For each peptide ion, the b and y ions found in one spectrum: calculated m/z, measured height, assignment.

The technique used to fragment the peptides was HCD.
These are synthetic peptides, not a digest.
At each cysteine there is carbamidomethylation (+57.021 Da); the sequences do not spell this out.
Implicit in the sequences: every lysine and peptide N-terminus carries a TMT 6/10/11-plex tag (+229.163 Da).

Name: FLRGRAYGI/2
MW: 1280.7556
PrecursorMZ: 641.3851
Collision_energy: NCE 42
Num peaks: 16
132.1019 26 y1
189.1234 44 y2
352.1867 12 y3
377.2386 100 b1
396.7274 10 y7^2
430.2768 57 b5^2
453.2694 9 y8^2
465.7954 14 b6^2
490.3227 61 b2
547.3270 27 b7^2
575.8378 77 b8^2
579.3250 12 y5
636.3464 59 y6
646.4238 20 b3
703.4453 31 b4
792.4475 15 y7

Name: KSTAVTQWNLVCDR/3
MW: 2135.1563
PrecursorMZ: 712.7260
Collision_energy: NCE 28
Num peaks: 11
175.1190 50 y1
423.7761 50 b4^2
473.3103 100 b5^2
523.8342 75 b6^2
549.2449 25 y4
587.8635 100 b7^2
680.9031 50 b8^2
737.9246 50 b9^2
776.3719 50 y6
794.4666 50 b10^2
962.4512 25 y7

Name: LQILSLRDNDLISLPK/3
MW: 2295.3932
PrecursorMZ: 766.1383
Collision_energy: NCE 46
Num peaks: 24
237.1679 3 y2^2
343.2543 29 b1
376.2757 25 y1
471.3128 50 b2
473.3285 100 y2
527.3527 3 b7^2
584.3969 33 b3
584.8662 5 b8^2
586.4125 7 y3
641.8876 3 b9^2
673.4446 13 y4
697.4810 26 b4
699.4011 42 b10^2
700.4089 4 y10^2
755.9432 6 b11^2
756.9510 1 y11^2
784.5130 20 b5
786.5287 3 y5
812.4852 3 b12^2
856.0012 2 b13^2
897.5970 5 b6
899.6127 3 y6
1397.7950 7 b10
1510.8790 1 b11

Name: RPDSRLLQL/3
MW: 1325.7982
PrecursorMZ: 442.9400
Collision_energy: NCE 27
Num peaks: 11
132.1019 18 y1
193.6393 10 b1^2
260.1605 4 y2
299.6791 100 b3^2
386.2713 3 b1
421.2457 8 b5^2
477.7878 3 b6^2
534.3298 27 b7^2
598.3510 18 b3
729.4617 38 y6
941.5414 5 y8

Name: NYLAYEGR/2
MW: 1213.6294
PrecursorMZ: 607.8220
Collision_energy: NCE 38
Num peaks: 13
175.1190 35 y1
232.1404 100 y2
344.2131 37 b1
361.1830 5 y3
507.2765 38 b2
524.2463 7 y4
595.2834 14 y5
620.3605 42 b3
691.3976 60 b4
708.3675 13 y6
854.4610 19 b5
871.4308 13 y7
983.5035 12 b6

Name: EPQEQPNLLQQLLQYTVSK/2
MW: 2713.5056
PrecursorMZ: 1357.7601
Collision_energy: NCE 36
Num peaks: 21
359.2128 60 b1
376.2757 39 y1
463.3078 46 y2
562.3762 26 y3
584.3242 10 b3
663.4238 32 y4
713.3668 49 b4
826.4872 54 y5
841.4253 100 b5
954.5458 45 y6
1052.5210 19 b7
1067.6299 28 y7
1165.6051 24 b8
1178.6573 18 y18^2
1180.7139 27 y8
1278.6891 16 b9
1308.7725 15 y9
1436.8311 23 y10
1534.8063 13 b11
1549.9152 12 y11
1874.0948 14 y14

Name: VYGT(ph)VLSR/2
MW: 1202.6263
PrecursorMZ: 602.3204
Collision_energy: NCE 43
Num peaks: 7
175.1190 100 y1
262.1510 16 y2
329.2386 51 b1
375.2350 6 y3
474.3035 12 y4
492.3019 20 b2
549.3234 22 b3

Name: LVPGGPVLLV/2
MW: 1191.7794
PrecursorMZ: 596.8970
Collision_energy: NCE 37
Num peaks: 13
231.1703 11 y2
343.2543 8 b1
344.2544 1 y3
442.3227 38 b2
443.3228 5 y4
596.3969 5 b4
597.3970 1 y6
653.4184 100 b5
654.4185 22 y7
750.4711 2 b6
849.5396 37 b7
850.5397 12 y9
962.6236 9 b8

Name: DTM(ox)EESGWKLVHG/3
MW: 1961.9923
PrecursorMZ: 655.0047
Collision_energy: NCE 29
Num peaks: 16
213.0982 100 y2
312.1666 13 y3
345.1971 24 b1
391.7579 3 y5^2
425.2507 4 y4
446.2448 3 b2
513.3083 7 y7^2
556.8243 7 y8^2
593.2802 5 b3
621.3456 4 y9^2
722.3228 11 b4
769.8817 32 b9^2
826.4237 38 b10^2
851.3654 6 b5
875.9579 67 b11^2
995.4189 6 b7